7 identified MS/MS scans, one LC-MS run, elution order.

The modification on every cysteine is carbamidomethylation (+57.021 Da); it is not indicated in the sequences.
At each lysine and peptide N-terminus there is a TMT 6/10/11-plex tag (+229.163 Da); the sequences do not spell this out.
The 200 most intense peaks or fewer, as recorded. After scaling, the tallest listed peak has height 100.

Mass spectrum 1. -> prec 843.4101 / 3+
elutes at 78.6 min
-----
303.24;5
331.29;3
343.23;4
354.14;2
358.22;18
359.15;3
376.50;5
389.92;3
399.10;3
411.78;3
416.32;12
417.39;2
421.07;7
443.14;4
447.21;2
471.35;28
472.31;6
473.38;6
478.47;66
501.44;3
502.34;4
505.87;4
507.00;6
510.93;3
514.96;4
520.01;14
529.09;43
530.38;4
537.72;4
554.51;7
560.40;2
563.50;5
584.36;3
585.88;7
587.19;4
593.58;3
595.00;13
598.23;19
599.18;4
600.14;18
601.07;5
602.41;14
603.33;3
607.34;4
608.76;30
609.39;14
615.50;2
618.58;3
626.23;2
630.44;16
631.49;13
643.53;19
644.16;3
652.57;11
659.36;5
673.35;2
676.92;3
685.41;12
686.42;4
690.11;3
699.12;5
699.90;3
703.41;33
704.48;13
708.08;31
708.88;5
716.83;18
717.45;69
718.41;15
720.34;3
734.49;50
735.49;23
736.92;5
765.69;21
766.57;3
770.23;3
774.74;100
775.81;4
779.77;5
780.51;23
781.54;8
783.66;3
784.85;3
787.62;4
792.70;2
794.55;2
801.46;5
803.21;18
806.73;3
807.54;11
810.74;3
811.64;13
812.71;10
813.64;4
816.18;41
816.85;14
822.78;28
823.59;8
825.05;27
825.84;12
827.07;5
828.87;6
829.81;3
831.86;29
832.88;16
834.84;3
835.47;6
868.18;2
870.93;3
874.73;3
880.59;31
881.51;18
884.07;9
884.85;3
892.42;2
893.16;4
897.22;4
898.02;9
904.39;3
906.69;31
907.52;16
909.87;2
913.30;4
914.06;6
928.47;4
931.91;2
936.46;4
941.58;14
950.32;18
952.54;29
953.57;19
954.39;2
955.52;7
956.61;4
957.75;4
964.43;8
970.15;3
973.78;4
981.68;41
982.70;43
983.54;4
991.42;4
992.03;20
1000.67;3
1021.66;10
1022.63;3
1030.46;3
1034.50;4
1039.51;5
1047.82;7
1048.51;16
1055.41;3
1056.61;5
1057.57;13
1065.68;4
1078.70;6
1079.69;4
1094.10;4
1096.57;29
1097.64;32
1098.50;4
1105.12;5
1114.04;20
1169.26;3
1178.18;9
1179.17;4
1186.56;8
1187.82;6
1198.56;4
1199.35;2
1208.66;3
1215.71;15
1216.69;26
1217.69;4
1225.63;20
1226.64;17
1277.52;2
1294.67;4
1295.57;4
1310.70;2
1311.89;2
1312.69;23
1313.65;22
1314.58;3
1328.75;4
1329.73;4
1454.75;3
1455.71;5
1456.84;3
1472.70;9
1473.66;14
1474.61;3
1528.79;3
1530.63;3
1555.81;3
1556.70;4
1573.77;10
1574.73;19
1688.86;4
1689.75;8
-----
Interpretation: LGTTTHDTCSEDTYSTLLQR
Probability correct: 99%
Also possible: none
Cleavages seen: 16 of 19
Protein match: Protein FAM193A (FAM193A, P78312)
Residues whose order the peaks leave open: G2-T3, T16-L17, Q19-R20
Peak assignments:
303.24 → y(2)
343.23 → b(1)
416.32 → y(3)
417.39 → y(3) isotope
473.38 → a(3)
478.47 → b(7)^2+
501.44 → b(3)
529.09 → b(8)^2+ or y(4)
602.41 → b(4)
603.33 → b(4) isotope
608.76 → b(9)^2+
630.44 → y(5)
652.57 → b(10)^2+
685.41 → b(5)-18
686.42 → b(5)-18 isotope
703.41 → b(5)
704.48 → b(5) isotope
708.08 → b(11)-18^2+
716.83 → b(11)^2+
717.45 → y(6)
718.41 → y(6) isotope
774.74 → b(12)^2+
816.18 → b(13)-18^2+
825.05 → b(13)^2+
880.59 → y(7)
881.51 → y(7) isotope
906.69 → b(14)^2+
950.32 → b(15)^2+
955.52 → b(7)
956.61 → b(7) isotope
964.43 → y(16)^2+ or y(8)-17
981.68 → y(8)
1056.61 → b(8)
1096.57 → y(9)
1216.69 → b(9)
1217.69 → b(9) isotope
1225.63 → y(10)
1226.64 → y(10) isotope
1312.69 → y(11)
1313.65 → y(11) isotope
1472.70 → y(12)
1573.77 → y(13)
1688.86 → y(14)

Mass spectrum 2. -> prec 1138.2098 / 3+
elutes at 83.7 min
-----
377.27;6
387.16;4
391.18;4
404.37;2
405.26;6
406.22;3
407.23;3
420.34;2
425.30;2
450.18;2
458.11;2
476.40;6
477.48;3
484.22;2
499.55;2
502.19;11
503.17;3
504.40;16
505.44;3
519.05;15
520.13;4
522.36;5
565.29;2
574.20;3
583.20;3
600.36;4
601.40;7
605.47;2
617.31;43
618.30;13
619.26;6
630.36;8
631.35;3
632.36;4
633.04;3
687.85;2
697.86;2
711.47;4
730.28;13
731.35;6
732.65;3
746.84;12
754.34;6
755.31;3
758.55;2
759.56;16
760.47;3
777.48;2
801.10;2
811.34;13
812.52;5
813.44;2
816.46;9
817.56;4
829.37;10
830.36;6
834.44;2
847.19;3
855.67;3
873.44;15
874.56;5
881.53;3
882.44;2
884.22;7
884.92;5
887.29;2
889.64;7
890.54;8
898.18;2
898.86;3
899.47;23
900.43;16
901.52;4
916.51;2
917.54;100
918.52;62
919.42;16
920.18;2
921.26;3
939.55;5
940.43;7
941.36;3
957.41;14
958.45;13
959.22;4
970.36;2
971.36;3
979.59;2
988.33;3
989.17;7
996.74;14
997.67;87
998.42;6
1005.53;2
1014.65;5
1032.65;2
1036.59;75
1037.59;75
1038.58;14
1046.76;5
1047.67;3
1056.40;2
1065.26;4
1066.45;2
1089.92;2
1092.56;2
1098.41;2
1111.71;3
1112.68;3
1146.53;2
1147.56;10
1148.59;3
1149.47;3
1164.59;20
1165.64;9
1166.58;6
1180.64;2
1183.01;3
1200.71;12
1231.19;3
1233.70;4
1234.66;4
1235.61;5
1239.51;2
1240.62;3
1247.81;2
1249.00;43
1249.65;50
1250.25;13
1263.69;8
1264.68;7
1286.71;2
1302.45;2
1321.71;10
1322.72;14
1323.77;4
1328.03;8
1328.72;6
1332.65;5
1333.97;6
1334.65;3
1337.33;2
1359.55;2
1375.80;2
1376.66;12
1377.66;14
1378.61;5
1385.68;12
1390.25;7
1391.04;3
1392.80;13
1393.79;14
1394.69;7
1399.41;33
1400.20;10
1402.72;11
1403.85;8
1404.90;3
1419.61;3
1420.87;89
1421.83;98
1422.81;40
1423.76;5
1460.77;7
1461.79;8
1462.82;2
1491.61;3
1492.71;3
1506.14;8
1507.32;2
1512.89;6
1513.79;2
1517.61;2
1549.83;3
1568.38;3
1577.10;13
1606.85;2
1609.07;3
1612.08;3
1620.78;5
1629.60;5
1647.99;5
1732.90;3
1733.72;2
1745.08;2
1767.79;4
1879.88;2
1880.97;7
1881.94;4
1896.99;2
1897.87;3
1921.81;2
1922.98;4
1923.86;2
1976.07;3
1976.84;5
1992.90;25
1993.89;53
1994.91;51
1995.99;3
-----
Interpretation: SSPEEGTPPPLVPECDVEVQPQGHPEESR
Probability correct: 99%
Also possible: none
Cleavages seen: 17 of 28
Protein match: Pleckstrin homology-like domain family B member 3 (PHLDB3, Q6NSJ2)
Residues whose order the peaks leave open: S1-S2, P3-E4, E5-G6, P10-L11, P13-C15, D16-E18, P25-E26, E27-R29
Peak assignments:
391.18 → y(3)
404.37 → b(2)
519.05 → y(9)^2+
600.36 → y(5)-17
617.31 → y(5)
618.30 → y(5) isotope
630.36 → b(4)
631.35 → b(4) isotope
754.34 → y(6)
755.31 → y(6) isotope
759.56 → b(5) or b(13)^2+
811.34 → y(7)
812.52 → y(7) isotope
816.46 → b(6)
817.56 → b(6) isotope
899.47 → b(7)-18
900.43 → b(7)-18 isotope
917.54 → b(7)
918.52 → b(7) isotope
939.55 → y(8)
1014.65 → b(8)
1036.59 → y(9)
1111.71 → b(9)
1147.56 → y(10)-17
1148.59 → y(10)-17 isotope
1164.59 → y(10)
1165.64 → y(10) isotope
1249.00 → y(22)^2+
1263.69 → y(11)
1264.68 → y(11) isotope
1321.71 → b(11)
1392.80 → y(12) or a(12)
1420.87 → b(12)
1421.83 → b(12) isotope
1606.85 → y(14)
1992.90 → y(17)

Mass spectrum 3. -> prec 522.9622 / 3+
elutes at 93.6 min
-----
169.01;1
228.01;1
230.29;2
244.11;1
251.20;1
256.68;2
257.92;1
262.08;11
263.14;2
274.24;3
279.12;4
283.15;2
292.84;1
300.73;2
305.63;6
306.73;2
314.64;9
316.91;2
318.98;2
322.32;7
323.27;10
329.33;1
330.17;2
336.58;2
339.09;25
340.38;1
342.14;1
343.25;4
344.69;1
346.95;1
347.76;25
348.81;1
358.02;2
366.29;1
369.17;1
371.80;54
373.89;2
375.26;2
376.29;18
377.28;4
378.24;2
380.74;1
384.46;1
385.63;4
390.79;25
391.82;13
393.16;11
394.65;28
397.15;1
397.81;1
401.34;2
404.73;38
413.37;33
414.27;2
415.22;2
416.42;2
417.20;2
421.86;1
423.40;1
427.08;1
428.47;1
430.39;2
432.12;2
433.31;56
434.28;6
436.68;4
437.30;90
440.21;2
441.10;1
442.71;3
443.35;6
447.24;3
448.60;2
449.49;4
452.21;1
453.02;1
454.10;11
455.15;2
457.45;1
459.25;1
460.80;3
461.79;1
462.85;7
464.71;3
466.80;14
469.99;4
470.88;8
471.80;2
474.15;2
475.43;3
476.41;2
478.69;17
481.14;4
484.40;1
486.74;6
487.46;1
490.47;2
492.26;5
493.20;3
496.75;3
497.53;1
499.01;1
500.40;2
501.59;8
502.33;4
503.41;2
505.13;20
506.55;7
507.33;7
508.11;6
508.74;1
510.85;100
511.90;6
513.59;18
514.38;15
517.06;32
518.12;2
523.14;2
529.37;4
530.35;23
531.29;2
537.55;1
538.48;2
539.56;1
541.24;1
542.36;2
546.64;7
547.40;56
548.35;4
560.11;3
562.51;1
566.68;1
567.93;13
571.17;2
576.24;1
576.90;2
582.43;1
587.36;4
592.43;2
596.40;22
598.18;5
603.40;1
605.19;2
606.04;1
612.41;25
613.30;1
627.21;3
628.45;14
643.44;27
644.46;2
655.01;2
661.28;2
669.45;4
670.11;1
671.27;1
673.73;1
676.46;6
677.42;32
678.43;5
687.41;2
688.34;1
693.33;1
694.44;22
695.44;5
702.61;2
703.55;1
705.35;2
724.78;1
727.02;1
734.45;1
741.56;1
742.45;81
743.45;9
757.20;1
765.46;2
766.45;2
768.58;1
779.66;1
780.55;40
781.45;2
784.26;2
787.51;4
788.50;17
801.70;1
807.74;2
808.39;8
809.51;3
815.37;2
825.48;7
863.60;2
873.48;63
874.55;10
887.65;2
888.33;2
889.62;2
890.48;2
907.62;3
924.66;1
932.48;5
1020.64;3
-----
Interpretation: DNALVMFNGK
Probability correct: 99%
Also possible: none
Cleavages seen: 7 of 9
Protein match: Ligand-dependent nuclear receptor-interacting factor 1 (LRIF1, Q5T3J3)
Residues whose order the peaks leave open: D1-A3
Peak assignments:
347.76 → y(4)^2+
371.80 → b(5)^2+
376.29 → y(1)
377.28 → y(1) isotope
413.37 → y(5)^2+
433.31 → y(2)
434.28 → y(2) isotope
437.30 → b(6)^2+
510.85 → b(7)^2+
517.06 → precursor-18^3+
529.37 → y(3)-18
530.35 → b(3)
531.29 → b(3) isotope
547.40 → y(3)
548.35 → y(3) isotope
567.93 → b(8)^2+
596.40 → b(9)^2+
643.44 → b(4)
644.46 → b(4) isotope
676.46 → y(4)-18
677.42 → y(4)-17
678.43 → y(4)-17 isotope
694.44 → y(4)
695.44 → y(4) isotope
742.45 → b(5)
743.45 → b(5) isotope
825.48 → y(5)
873.48 → b(6)
874.55 → b(6) isotope

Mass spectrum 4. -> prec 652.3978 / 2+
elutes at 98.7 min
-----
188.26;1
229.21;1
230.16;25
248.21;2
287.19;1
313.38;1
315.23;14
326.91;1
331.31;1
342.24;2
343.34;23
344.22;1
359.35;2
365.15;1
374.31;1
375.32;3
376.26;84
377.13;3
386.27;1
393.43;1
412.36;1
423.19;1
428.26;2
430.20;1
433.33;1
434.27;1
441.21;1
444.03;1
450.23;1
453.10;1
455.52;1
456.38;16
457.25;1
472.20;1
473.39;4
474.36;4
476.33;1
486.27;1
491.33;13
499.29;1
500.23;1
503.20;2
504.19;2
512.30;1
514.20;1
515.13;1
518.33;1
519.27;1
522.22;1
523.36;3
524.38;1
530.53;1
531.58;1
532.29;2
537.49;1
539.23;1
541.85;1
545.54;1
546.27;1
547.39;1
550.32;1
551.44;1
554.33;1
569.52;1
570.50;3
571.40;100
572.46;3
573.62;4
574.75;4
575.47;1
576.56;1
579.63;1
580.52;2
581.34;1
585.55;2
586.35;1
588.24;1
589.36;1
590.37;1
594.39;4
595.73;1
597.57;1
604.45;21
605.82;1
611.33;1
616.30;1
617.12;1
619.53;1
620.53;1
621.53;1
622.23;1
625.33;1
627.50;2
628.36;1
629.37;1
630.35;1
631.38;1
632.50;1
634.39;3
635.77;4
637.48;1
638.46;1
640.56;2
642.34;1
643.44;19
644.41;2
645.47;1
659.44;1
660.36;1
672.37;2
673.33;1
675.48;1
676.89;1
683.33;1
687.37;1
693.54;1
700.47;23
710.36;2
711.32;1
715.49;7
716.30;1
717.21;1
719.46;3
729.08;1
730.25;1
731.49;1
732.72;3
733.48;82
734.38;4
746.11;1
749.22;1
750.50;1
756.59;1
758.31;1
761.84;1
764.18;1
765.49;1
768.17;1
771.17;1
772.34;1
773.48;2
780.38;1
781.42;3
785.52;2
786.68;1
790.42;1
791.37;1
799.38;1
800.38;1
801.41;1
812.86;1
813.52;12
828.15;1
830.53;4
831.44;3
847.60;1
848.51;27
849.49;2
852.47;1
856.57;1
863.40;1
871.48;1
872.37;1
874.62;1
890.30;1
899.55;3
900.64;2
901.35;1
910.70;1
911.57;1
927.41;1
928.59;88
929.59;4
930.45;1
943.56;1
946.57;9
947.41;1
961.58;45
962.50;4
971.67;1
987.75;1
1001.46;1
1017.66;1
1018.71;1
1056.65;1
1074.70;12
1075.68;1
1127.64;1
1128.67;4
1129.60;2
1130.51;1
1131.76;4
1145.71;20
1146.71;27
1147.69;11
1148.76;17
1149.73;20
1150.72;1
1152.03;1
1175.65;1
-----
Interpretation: ILDELDK
Probability correct: 99%
Also possible: none
Cleavages seen: 6 of 6
Protein match: RNA polymerase II-associated protein 3 (RPAP3, Q9H6T3)
Residues whose order the peaks leave open: none
Peak assignments:
315.23 → a(1)
343.34 → b(1)
376.26 → y(1)
377.13 → y(1) isotope
456.38 → b(2)
457.25 → b(2) isotope
473.39 → y(2)-18
474.36 → y(2)-17
491.33 → y(2)
571.40 → b(3)
572.46 → b(3) isotope
604.45 → y(3)
643.44 → precursor-18^2+
700.47 → b(4)
715.49 → y(4)-18
716.30 → y(4)-18 isotope
733.48 → y(4)
734.38 → y(4) isotope
813.52 → b(5)
830.53 → y(5)-18
848.51 → y(5)
849.49 → y(5) isotope
928.59 → b(6)
929.59 → b(6) isotope
961.58 → y(6)
962.50 → y(6) isotope

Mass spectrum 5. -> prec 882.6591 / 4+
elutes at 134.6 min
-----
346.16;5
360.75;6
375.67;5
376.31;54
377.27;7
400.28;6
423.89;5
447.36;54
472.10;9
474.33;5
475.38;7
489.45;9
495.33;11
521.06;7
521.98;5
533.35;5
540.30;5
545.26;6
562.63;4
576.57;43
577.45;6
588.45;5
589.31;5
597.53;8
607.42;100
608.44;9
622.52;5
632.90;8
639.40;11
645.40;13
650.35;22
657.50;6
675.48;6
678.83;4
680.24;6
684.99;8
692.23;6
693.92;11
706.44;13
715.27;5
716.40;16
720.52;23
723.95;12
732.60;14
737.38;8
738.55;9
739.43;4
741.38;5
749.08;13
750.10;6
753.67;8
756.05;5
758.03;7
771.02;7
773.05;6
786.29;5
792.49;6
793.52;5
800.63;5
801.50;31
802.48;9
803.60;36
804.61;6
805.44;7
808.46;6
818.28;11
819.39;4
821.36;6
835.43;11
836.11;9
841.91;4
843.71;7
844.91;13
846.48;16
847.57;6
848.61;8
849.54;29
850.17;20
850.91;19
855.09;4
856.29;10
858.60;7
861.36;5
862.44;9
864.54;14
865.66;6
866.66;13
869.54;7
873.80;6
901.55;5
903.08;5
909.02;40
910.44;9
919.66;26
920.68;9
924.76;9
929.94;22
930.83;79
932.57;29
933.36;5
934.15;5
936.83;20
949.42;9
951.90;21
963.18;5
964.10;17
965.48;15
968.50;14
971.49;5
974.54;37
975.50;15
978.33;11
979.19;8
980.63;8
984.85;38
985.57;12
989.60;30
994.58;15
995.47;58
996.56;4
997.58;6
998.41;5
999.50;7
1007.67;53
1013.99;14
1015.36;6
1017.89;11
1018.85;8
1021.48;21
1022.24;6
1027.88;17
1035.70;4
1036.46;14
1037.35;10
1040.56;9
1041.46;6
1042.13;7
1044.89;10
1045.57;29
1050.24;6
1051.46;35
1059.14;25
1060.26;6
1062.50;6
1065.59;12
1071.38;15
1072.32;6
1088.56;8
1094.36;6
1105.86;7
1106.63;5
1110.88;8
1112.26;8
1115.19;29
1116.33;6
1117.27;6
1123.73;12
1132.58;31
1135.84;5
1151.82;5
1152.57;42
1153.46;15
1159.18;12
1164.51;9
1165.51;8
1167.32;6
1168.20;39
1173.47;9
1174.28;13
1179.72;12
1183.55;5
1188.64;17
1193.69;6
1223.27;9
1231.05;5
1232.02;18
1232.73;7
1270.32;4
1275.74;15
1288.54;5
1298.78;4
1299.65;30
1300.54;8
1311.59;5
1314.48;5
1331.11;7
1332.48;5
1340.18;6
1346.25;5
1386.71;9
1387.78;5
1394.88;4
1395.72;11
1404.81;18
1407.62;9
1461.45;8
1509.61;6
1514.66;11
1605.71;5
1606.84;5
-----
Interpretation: EGTQASEGYFSQSQEEEFAQSEELCAK
Probability correct: 99%
Also possible: none
Cleavages seen: 22 of 26
Protein match: Drebrin (DBN1, Q16643)
Residues whose order the peaks leave open: E1-Q4, Q14-E15
Peak assignments:
376.31 → y(1)
377.27 → y(1) isotope
447.36 → y(2)
607.42 → y(3)
608.44 → y(3) isotope
632.90 → y(9)^2+
645.40 → b(4)
706.44 → y(10)^2+
716.40 → b(5)
720.52 → y(4)
801.50 → b(13)^2+
803.60 → b(6)
804.61 → b(6) isotope
835.43 → y(12)^2+
849.54 → y(5)
929.94 → b(15)^2+
932.57 → b(7)
964.10 → y(14)^2+
971.49 → b(8)-18
989.60 → b(8)
994.58 → b(16)^2+
1007.67 → y(15)^2+
1059.14 → b(17)^2+
1065.59 → y(7)
1115.19 → y(17)^2+
1123.73 → b(18)-18^2+
1132.58 → b(18)^2+
1152.57 → b(9)
1153.46 → b(9) isotope
1159.18 → b(19)-18^2+
1168.20 → b(19)^2+
1188.64 → y(18)^2+
1193.69 → y(8)
1223.27 → b(20)-18^2+
1232.02 → b(20)^2+
1275.74 → b(21)^2+
1299.65 → b(10)
1300.54 → b(10) isotope
1386.71 → b(11)
1387.78 → b(11) isotope
1404.81 → b(23)^2+
1461.45 → b(24)^2+

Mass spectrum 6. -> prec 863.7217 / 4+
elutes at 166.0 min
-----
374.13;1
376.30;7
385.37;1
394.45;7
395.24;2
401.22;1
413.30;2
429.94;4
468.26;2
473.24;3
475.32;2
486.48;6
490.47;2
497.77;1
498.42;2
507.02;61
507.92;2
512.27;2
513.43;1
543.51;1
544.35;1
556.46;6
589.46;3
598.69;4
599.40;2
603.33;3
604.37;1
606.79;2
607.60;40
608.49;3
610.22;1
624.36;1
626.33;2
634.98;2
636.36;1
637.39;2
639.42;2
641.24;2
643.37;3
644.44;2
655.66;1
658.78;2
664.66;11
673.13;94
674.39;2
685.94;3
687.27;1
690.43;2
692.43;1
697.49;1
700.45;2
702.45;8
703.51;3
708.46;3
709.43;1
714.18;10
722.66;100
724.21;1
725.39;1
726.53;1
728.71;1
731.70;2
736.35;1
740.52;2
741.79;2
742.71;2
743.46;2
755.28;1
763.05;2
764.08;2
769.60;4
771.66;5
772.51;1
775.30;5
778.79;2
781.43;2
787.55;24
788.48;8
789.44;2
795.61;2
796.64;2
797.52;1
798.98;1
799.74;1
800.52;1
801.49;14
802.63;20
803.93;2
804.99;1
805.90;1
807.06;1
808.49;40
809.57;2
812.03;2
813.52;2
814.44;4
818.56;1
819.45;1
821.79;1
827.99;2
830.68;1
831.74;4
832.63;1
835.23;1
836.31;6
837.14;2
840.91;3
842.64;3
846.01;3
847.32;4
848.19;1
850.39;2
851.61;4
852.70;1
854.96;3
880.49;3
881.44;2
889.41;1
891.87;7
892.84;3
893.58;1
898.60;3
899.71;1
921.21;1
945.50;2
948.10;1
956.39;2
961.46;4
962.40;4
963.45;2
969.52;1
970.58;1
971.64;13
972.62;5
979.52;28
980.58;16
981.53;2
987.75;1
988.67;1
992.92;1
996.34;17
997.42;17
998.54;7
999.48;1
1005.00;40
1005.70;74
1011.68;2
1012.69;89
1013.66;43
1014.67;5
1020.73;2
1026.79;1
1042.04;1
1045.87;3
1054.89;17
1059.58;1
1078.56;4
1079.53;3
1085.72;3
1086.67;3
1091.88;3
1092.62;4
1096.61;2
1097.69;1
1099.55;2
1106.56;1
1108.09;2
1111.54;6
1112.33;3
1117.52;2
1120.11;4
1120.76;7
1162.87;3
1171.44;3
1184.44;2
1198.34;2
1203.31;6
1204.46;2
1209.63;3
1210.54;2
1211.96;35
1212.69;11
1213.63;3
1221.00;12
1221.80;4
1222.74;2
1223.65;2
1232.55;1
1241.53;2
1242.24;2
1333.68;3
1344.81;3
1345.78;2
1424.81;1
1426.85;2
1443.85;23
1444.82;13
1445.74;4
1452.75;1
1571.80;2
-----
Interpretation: SASQVVGLNQMVPQIEGNTGTVPQPTNVK
Probability correct: 99%
Also possible: none
Cleavages seen: 14 of 28
Protein match: Zinc finger CCHC domain-containing protein 2 (ZCCHC2, Q9C0B9)
Residues whose order the peaks leave open: S1-Q4, G7-L8, P13-G20, T21-V22, P23-Q24, N27-V28
Peak assignments:
376.30 → y(1)
507.02 → y(7)^2+
589.46 → y(3)
603.33 → b(4)
604.37 → b(4) isotope
673.13 → b(11)^2+
690.43 → y(4)
702.45 → b(5)
703.51 → b(5) isotope
722.66 → b(12)^2+
787.55 → y(5)
788.48 → y(5) isotope
801.49 → b(6)
898.60 → y(6)-17
899.71 → y(6)-17 isotope
971.64 → b(8)
972.62 → b(8) isotope
996.34 → y(17)-18^2+
1005.00 → y(17)^2+
1012.69 → y(7)
1013.66 → y(7) isotope
1054.89 → y(18)^2+
1085.72 → b(9)
1120.11 → y(19)^2+
1211.96 → b(22)-18^2+
1212.69 → y(9)
1221.00 → b(22)^2+
1344.81 → b(11)
1345.78 → b(11) isotope
1443.85 → b(12)
1444.82 → b(12) isotope

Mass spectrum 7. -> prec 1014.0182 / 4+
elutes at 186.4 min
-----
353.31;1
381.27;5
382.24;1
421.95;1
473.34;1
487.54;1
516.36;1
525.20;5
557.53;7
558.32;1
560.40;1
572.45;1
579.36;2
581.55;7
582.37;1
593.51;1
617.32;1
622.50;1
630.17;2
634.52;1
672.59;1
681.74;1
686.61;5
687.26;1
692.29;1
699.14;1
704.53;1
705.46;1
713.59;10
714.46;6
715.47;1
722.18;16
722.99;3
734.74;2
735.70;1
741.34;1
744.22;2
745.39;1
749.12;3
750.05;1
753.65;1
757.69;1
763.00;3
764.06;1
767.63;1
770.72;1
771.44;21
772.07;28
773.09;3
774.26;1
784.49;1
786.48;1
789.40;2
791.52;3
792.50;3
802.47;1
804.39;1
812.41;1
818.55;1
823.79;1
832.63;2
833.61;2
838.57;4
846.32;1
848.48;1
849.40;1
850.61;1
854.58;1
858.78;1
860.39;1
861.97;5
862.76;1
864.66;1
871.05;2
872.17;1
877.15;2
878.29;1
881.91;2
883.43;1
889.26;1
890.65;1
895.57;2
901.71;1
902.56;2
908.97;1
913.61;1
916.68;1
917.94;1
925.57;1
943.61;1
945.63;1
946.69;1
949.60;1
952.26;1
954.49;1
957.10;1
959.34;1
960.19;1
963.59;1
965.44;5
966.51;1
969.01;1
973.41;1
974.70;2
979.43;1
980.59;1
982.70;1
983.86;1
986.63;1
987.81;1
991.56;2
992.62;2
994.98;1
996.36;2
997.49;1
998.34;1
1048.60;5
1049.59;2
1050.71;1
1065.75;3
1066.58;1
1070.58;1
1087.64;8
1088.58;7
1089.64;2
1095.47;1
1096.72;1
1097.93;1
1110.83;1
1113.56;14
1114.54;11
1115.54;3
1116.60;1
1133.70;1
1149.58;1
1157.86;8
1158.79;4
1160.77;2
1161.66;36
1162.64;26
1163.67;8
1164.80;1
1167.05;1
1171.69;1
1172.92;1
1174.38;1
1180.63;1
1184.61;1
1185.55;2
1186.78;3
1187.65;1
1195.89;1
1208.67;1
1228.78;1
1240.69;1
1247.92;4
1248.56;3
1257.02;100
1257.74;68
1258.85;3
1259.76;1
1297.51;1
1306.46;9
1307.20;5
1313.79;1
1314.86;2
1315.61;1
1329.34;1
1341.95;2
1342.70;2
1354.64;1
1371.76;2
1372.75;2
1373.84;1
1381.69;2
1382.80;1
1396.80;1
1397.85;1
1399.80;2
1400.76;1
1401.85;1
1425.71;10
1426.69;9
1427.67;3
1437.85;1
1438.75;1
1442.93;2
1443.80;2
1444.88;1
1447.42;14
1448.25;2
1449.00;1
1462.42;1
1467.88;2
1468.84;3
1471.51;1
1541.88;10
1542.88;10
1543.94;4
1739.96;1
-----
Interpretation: ENSGSSSIGIPIAVPTPSPPTIGPAAPGSAPGSQYGTM(ox)TR
Probability correct: 90%
Also possible: none
Cleavages seen: 10 of 39
Protein match: Isoform 3 of Abl interactor 1 (ABI1, Q8IZP0-3)
Residues whose order the peaks leave open: E1-S6, S7-I8, P11-A13, P15-S18, P19-A25, P27-A30, P31-R40
Peak assignments:
557.53 → y(10)^2+
713.59 → y(14)^2+
722.18 → b(13)^2+
749.12 → y(15)^2+
771.44 → b(14)^2+
791.52 → b(6)
991.56 → b(8)
1048.60 → b(9)
1049.59 → b(9) isotope
1065.75 → y(22)^2+
1113.56 → y(10)
1114.54 → y(10) isotope
1157.86 → y(24)^2+ or b(22)-18^2+
1161.66 → b(10)
1162.64 → b(10) isotope
1257.02 → y(26)^2+
1306.46 → y(27)^2+
1425.71 → y(14)
1426.69 → y(14) isotope
1541.88 → b(14)
1542.88 → b(14) isotope

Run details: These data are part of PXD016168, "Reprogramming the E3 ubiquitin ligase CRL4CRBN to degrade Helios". Organism: Homo sapiens. Recorded for this sample: run type: fraction series; strain: Jurkat; material: cells; health: T-cell acute lymphoblastic leukemia cell line; time: 4 hours; tmt channels: vehicle (DMSO) x3, ALV1 1 µM, ALV2 1 µM; fraction: 23. Enzymatic digestion was performed using trypsin. Acquisition: CID on Orbitrap Fusion Lumos. The fragment scans are low resolution (about ±0.5 m/z).